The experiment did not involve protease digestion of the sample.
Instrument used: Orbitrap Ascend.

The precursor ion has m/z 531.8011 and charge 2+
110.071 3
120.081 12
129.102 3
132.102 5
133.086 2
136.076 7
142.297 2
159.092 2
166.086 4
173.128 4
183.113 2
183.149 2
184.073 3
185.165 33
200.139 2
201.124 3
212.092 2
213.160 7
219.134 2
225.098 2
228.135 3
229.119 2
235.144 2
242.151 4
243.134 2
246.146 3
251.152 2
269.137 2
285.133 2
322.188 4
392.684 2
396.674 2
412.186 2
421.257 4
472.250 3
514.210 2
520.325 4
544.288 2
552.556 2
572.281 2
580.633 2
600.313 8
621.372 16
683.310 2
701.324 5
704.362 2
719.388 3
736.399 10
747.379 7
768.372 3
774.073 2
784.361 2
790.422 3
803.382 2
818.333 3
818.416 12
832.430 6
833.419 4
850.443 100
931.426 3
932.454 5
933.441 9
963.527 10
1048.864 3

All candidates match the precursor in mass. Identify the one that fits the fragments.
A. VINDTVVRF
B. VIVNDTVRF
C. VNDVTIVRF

Selected: A, VINDTVVRF.

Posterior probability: 99%
What each peak is: 166.086 [y(1)] | 322.188 [y(2)] | 421.257 [y(3)] | 520.325 [y(4)] | 621.372 [y(5)] | 736.399 [y(6)] | 850.443 [y(7)] | 963.527 [y(8)] | 213.160 [b(2)] | 832.430 [y(7)-H2O] | 833.419 [y(7)-NH3] | 185.165 [a(2)] | 173.128 [internal TV-CO] | 183.113 [internal TV-H2O] | 200.139 [internal IN-CO] | 201.124 [internal TV] | 228.135 [internal IN] | 120.081 [imm. F]